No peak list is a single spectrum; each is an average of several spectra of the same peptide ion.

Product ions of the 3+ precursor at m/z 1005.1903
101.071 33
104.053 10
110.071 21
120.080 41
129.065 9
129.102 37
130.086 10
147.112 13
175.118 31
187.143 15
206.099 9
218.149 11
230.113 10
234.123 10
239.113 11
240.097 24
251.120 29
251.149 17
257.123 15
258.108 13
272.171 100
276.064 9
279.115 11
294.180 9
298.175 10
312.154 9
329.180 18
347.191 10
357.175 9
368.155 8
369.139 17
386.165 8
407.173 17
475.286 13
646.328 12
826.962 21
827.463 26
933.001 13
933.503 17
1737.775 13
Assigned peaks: 120.080 = F immonium, 129.102 = y1-H2O, 101.071 = Q immonium, 251.120 = a2, 827.463 = y15++ isotope, 826.962 = y15++, 110.071 = H immonium, 329.180 = y3-H2O, 933.503 = y17++ isotope, 407.173 = b3, 147.112 = y1, 475.286 = y4, 933.001 = y17++, 279.115 = b2, 218.149 = y2, 347.191 = y3, 104.053 = M immonium, 130.086 = y1-NH3, 357.175 = int. QEV, 386.165 = int. QQE, 368.155 = int. QQE-H2O
Top candidate: MFQQEVTITAPN[+0.9840]GLHTRPAAQFVKEAK
P(correct): 0.90
PTMs: deamidation on N12
Elemental formula: C134H213N37O40S
Calculated mass: 3012.5491 Da
Explained intensity: 52%
Cleavages seen: 8 of 26
Protein match: Phosphocarrier protein HPr (ptsH, P0AA04)
Taxon: Escherichia coli

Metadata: Species: Escherichia coli. Fragmentation = HCD.